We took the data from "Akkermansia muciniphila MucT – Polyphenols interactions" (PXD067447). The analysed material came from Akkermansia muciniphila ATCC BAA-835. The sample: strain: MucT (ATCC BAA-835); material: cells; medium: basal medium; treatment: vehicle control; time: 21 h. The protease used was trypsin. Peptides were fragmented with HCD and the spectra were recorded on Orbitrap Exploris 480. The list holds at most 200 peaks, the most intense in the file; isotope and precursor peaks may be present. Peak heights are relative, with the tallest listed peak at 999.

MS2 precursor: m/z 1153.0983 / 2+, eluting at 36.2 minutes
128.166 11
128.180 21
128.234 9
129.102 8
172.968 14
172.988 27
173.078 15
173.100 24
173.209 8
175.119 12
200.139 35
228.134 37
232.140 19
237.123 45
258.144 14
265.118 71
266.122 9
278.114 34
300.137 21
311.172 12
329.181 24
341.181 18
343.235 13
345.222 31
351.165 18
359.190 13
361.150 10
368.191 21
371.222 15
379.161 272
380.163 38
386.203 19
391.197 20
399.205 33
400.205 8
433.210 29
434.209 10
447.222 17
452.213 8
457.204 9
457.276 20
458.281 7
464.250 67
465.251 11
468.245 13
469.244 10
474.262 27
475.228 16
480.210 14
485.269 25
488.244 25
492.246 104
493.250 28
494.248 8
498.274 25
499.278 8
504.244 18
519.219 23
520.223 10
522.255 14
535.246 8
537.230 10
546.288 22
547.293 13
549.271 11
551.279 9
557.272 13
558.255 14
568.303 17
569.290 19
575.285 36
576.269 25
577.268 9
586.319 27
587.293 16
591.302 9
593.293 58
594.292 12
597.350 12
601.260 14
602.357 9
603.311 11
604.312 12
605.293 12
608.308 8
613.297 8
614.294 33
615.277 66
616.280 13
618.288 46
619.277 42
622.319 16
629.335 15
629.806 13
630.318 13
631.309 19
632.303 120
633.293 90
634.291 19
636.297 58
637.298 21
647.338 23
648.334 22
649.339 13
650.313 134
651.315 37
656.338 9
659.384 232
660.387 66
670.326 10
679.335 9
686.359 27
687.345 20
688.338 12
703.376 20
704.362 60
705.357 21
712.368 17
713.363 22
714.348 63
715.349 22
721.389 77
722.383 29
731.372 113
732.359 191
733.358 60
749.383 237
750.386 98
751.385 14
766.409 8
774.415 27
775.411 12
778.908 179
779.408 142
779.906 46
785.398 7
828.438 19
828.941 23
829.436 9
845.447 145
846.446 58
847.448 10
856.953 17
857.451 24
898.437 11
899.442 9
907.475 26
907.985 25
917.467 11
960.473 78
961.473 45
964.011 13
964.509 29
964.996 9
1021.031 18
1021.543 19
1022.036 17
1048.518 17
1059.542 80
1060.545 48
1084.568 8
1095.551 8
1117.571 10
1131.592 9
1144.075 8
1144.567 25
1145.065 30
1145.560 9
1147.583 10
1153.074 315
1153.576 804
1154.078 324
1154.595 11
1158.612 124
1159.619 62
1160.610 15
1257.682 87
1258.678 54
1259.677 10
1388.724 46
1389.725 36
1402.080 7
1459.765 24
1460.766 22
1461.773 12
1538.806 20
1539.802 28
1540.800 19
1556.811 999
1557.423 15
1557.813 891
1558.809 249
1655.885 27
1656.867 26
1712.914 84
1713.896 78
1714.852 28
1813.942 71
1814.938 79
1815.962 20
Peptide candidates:
1. TYNITGVPAMVVVDADGKELGR (prob. 99%)
Formula: C100H165N27O33S | Intensity explained: 68% | Bond coverage: 20 of 21 | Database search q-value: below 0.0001 | Source protein: Thioredoxin domain-containing protein (Amuc_2057, B2UP96) | Species: Akkermansia muciniphila | Stretches of unproven order: T1-Y2
Peak labels:
* 175.12 = y1
* 200.14 = internal-NI-CO
* 228.13 = internal-NI
* 232.14 = y2
* 237.12 = a2
* 258.14 = internal-KE
* 265.12 = b2
* 266.12 = b2 13C
* 278.11 = internal-YN
* 300.14 = internal-PAM
* 311.17 = internal-NIT-H2O
* 329.18 = internal-NIT
* 345.22 = y3
* 351.17 = a3
* 361.15 = b3-H2O
* 379.16 = b3
* 380.16 = b3 13C
* 386.20 = internal-NITG
* 391.20 = internal-YNI
* 399.21 = internal-VPAM
* 400.21 = internal-VPAM 13C
* 464.25 = a4
* 465.25 = a4 13C
* 474.26 = y4
* 492.25 = b4
* 493.25 = b4 13C
* 498.27 = internal-PAMVV
* 499.28 = internal-PAMVV 13C
* 575.29 = b5-H2O
* 576.27 = b5-NH3
* 577.27 = b5-NH3 13C
* 593.29 = b5
* 594.29 = b5 13C
* 602.36 = y5
* 622.32 = a6
* 629.34 = y12^2
* 632.30 = b6-H2O
* 633.29 = b6-NH3
* 634.29 = b6-NH3 13C
* 650.31 = b6
* 651.32 = b6 13C
* 659.38 = y6
* 660.39 = y6 13C
* 686.36 = y13-NH3^2
* 721.39 = a7
* 731.37 = b7-H2O
* 732.36 = b7-NH3
* 733.36 = b7-NH3 13C
* 749.38 = b7
* 750.39 = b7 13C
* 751.39 = b7 13C2
* 774.42 = y7
* 778.91 = y15^2
* 779.41 = y15^2 13C
* 779.91 = y15^2 13C2
* 828.44 = y16^2
* 828.94 = y16^2 13C
* 829.44 = y16^2 13C2
* 845.45 = y8
* 846.45 = y8 13C
* 847.45 = y8 13C2
* 856.95 = y17^2
* 857.45 = y17^2 13C
* 907.48 = y18^2
* 917.47 = b9
* 960.47 = y9
* 961.47 = y9 13C
* 964.01 = y19^2
* 964.51 = y19^2 13C
* 1021.03 = y20^2
* 1048.52 = b10
* 1059.54 = y10
* 1060.55 = y10 13C
* 1144.08 = parent-H2O^2
* 1144.57 = parent-NH3^2
* 1145.07 = parent-NH3^2 13C
* 1145.56 = parent-NH3^2 13C2
* 1147.58 = b11
* 1158.61 = y11
* 1159.62 = y11 13C
* 1257.68 = y12
* 1258.68 = y12 13C
* 1259.68 = y12 13C2
* 1388.72 = y13
* 1389.73 = y13 13C
* 1459.77 = y14
* 1460.77 = y14 13C
* 1461.77 = y14 13C2
* 1538.81 = y15-H2O
* 1539.80 = y15-NH3
* 1540.80 = y15-NH3 13C
* 1556.81 = y15
* 1557.81 = y15 13C
* 1558.81 = y15 13C2
* 1655.89 = y16
* 1712.91 = y17
* 1813.94 = y18
* 1814.94 = y18 13C